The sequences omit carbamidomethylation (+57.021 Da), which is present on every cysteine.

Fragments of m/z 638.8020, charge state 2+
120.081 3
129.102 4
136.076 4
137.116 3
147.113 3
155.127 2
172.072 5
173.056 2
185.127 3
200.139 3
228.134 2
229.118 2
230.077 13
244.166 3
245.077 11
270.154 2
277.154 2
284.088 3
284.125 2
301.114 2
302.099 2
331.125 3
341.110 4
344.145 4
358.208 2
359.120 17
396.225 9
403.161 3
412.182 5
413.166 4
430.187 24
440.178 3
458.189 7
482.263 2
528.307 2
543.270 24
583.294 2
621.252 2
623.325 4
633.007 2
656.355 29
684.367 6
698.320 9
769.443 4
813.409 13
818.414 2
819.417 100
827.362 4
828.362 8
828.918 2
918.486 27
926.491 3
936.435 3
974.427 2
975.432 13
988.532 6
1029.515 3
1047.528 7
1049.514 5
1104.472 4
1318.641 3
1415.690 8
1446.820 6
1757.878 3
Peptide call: GGDEVYLLCDK[+8.0142]
Est. probability: 0.99
Mods: a heavy SILAC label on K11; Chemical formula: C48[13C]6H85N11[15N]2O20S; Monoisotopic mass: 1275.5897 Da; Bonds covered: 8 of 10; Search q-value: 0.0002; Taxon: Homo sapiens; Observed mass: 1275.589 Da; Order taken from the database: G1-D3
Marked peaks:
136.076	immonium Y
137.116	y1-H2O
155.127	y1
173.056	int(GD)
229.118	int(EV)
230.077	b3
245.077	int(DE)
270.154	y2
277.154	int(YL)
284.088	int(GDE-H2O)
302.099	int(GDE)
331.125	a4
341.110	b4-H2O
344.145	int(DEV)
359.120	b4
430.187	y3
440.178	b5-H2O
458.189	b5
543.270	y4
621.252	b6
656.355	y5
819.417	y6
918.486	y7
1029.515	y8-H2O
1047.528	y8
1104.472	b10-H2O

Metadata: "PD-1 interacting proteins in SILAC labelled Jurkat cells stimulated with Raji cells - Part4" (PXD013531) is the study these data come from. The sample was taken from Homo sapiens. Experimental condition: strain: Jurkat T cells with heavy-labelled Raji B cells; material: PD-1-OST affinity-purified complexes from cell lysate; extract: Strep-Tactin affinity purification. Proteins were digested with trypsin. Acquisition was done on Orbitrap Fusion Lumos. Peaks come from MaxQuant's processed lists, in which most multiply charged fragments are given as 1+.